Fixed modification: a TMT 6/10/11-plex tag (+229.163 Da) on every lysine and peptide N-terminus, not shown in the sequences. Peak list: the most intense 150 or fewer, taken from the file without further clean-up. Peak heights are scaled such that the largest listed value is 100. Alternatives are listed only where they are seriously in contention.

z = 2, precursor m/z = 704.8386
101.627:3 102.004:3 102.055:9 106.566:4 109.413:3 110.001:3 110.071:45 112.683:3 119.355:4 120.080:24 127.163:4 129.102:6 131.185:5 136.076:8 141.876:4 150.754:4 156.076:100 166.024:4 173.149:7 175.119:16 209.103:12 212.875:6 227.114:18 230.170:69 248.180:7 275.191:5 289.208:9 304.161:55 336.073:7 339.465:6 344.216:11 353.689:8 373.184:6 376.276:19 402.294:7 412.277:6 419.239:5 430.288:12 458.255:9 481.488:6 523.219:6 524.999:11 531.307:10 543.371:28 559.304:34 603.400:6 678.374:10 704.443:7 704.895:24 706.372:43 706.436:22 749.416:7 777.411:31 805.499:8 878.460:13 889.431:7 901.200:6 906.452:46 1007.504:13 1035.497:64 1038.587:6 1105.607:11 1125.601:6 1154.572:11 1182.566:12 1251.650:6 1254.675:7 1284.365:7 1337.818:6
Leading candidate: NNTFAEEFAH
Probability: 99%
Modified residues: only the fixed ones
Explained intensity: 54%
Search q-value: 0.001
Protein's organism: Canis lupus
Precursor neutral mass: 1407.663 Da
Peptide ends: one end was not made by the enzyme
Stretches of unproven order: F4-A5
Peaks accounted for:
immonium E	102.055
immonium H	110.071
immonium F	120.080
y1	156.076
y2-H2O	209.103
y2	227.114
intact tag	230.170
b1	344.216
b2	458.255
a3	531.307
b3	559.304
a5	749.416
b5	777.411
a6	878.460
b6-NH3	889.431
b6	906.452
a7	1007.504
b7	1035.497
a8	1154.572
b8	1182.566

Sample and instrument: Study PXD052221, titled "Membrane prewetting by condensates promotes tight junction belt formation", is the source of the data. The sample analysed here came from Canis lupus familiaris. Recorded for this sample: strain: MDCK-II. The peptides come from proteins digested with trypsin. Instrument for these spectra: Orbitrap Fusion Lumos.